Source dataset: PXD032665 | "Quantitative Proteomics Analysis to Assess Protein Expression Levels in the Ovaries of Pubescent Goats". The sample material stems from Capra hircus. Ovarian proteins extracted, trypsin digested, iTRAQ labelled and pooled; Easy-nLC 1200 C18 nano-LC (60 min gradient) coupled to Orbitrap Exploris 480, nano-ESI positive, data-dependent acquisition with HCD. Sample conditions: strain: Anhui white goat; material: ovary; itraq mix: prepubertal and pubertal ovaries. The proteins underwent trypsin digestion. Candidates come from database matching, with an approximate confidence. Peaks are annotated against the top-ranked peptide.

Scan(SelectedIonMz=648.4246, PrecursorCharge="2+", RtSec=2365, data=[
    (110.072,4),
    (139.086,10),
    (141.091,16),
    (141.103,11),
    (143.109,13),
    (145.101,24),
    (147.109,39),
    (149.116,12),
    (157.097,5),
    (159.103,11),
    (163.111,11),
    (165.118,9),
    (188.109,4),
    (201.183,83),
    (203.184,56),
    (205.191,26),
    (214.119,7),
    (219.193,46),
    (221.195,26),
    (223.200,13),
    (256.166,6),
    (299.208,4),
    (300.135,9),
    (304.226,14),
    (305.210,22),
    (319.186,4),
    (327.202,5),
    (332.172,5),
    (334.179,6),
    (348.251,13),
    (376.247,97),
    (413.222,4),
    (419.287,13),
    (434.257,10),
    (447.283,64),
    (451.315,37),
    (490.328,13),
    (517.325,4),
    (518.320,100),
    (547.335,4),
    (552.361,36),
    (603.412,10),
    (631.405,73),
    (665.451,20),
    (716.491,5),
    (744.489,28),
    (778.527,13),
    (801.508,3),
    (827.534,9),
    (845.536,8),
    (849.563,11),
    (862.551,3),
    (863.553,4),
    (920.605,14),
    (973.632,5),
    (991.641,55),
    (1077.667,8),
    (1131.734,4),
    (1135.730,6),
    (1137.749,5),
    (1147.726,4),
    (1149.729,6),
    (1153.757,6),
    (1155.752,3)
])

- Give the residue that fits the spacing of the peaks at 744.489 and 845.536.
  The two peaks differ by 101.047; this matches threonine (T), residue mass 101.048.

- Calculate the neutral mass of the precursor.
  1294.835 Da = 2 × (m/z − 1.00728).

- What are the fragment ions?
  305.210 [intact tag], 348.251 [a1], 376.247 [b1], 419.287 [a2], 447.283 [b2], 451.315 [y1], 490.328 [a3], 518.320 [b3], 552.361 [y2], 603.412 [a4], 631.405 [b4], 665.451 [y3], 716.491 [a5], 744.489 [b5], 778.527 [y4], 845.536 [b6], 849.563 [y5], 920.605 [y6]

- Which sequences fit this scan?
  [iTRAQ8plex]-AAALLTK[iTRAQ8plex]
Match confidence: firm

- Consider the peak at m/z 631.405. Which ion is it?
  mz=631.405; ion=b4; description=the first 4 residues (AAAL), charge 1+

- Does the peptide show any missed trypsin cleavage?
  None present.

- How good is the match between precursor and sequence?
  The error is -6.7 ppm relative to the theoretical m/z of 648.4290.

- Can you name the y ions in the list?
  y1, y2, y3, y4, y5 and y6.